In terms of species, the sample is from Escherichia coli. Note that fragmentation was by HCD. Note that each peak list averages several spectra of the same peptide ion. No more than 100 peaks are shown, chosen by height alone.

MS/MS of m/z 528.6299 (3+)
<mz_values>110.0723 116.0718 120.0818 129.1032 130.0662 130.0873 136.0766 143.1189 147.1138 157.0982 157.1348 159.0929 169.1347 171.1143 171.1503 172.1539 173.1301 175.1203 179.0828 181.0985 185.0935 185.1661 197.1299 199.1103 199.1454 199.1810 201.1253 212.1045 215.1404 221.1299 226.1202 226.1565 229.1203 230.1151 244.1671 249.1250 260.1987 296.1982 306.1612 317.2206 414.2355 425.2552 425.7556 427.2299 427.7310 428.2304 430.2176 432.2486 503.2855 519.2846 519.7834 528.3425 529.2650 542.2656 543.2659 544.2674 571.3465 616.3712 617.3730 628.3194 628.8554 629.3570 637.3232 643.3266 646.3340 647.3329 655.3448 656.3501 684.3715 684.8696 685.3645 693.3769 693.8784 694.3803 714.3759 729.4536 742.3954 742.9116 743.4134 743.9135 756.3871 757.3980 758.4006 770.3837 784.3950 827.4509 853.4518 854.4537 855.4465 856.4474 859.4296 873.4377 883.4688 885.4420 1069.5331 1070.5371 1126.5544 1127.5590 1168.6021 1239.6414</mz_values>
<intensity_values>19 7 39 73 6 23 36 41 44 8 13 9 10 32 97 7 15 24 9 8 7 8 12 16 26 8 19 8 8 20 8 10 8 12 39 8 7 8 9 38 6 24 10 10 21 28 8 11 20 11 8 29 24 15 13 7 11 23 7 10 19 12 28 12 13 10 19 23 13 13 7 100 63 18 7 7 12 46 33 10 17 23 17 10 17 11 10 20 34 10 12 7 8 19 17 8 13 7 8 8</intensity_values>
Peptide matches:
- VVEDRANALLADGLK [99%]
PTMs: none; Molecular formula: C68H118N20O23; Calculated monoisotopic mass: 1582.8679 Da; Matched intensity: 41%; Backbone bonds with an ion: 12 of 14; From protein: Phosphoglucomutase (pgm, P36938); Protein's organism: Escherichia coli; Order taken from the database: R5-N7
Assignments: y1-H2O (129.1032), y1-NH3 (130.0873), y1 (147.1138), a2 (171.1503), a2 iso1 (172.1539), b2 (199.1454), y2 (260.1987), y3 (317.2206), y4-H2O (414.2355), y4 (432.2486), y5 (503.2855), y11++ (571.3465), y6 (616.3712), y6 iso1 (617.3730), y12++ (628.8554), y12++ iso1 (629.3570), y13-H2O++ (684.3715), y13-H2O++ iso1 (684.8696), y13-H2O++ iso2 (685.3645), y13++ (693.3769), y13++ iso1 (693.8784), y13++ iso2 (694.3803), y7 (729.4536), y14++ (742.9116), y14++ iso1 (743.4134), y14++ iso2 (743.9135), b7 (784.3950)